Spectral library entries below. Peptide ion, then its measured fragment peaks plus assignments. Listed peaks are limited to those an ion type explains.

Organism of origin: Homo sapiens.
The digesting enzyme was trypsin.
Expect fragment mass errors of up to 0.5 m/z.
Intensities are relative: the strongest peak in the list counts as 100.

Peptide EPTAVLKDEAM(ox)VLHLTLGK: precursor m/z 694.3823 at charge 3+
418.3 ... 13.7% [y_4+]
480.3 ... 29.2% [b_5-H2O+]
531.5 ... 19.4% [y_5+]
592.5 ... 35.0% [b_11-H2O++]
614.8 ... 22.8% [y_11++]
619.1 ... 32.0% [y_17+++]
671.7 ... 33.7% [y_12++]
736.1 ... 37.3% [y_13++]
781.6 ... 23.3% [y_7+]
792.7 ... 100.0% [y_14++]
842.3 ... 38.2% [y_15++]
880.7 ... 16.1% [y_8+]
How sure: high